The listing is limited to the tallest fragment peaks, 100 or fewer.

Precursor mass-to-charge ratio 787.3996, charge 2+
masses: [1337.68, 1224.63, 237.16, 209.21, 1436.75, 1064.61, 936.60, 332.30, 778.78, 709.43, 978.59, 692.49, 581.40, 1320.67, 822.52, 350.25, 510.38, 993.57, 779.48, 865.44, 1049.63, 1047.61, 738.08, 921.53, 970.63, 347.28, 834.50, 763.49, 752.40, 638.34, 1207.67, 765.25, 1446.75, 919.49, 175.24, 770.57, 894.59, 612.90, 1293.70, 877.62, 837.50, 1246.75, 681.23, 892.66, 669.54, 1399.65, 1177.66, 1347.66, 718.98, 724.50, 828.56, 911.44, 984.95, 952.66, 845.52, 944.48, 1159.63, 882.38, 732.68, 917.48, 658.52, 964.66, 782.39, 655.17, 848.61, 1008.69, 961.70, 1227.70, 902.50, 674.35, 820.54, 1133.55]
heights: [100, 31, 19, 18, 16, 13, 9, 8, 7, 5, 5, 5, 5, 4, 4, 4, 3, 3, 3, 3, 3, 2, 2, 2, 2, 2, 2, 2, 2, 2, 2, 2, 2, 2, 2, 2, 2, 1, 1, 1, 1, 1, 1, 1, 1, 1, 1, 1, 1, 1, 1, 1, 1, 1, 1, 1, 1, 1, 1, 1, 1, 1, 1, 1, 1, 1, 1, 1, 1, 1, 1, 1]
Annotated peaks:
m/z 209.21: a2
m/z 237.16: b2
m/z 332.30: b3-18
m/z 347.28: y3
m/z 350.25: b3
m/z 581.40: y5
m/z 692.49: y6-17
m/z 709.43: y6
m/z 822.52: y7
m/z 865.44: b7
m/z 936.60: y8
m/z 993.57: b8
m/z 1064.61: y9 or b9
m/z 1224.63: y10
m/z 1320.67: y11-17
m/z 1337.68: y11
m/z 1436.75: y12
Plausible peptides:
  HVLC[Carbamidomethyl]QNLQAYTAR (high, 99%)
PTMs: carbamidomethylation on C4; Calculated monoisotopic mass: 1572.7831 Da; Precursor error: +1.0 ppm; Share of listed intensity explained: 73%; Bond coverage: 8 of 12; Taxon: Pogona vitticeps

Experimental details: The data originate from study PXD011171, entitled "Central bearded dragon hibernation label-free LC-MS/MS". Sample organism: Pogona vitticeps. The study profiles transcriptome and proteome changes across the hibernation season in a reptile, the central bearded dragon. Brain, heart and skeletal muscle were taken from three male animals per time point; proteomics compared late hibernation with 2 months post-arousal using label-free quantification. The digest was prepared with trypsin. The data come from Orbitrap Fusion Lumos. Low-resolution MS/MS; allow 0.5 m/z on fragment masses.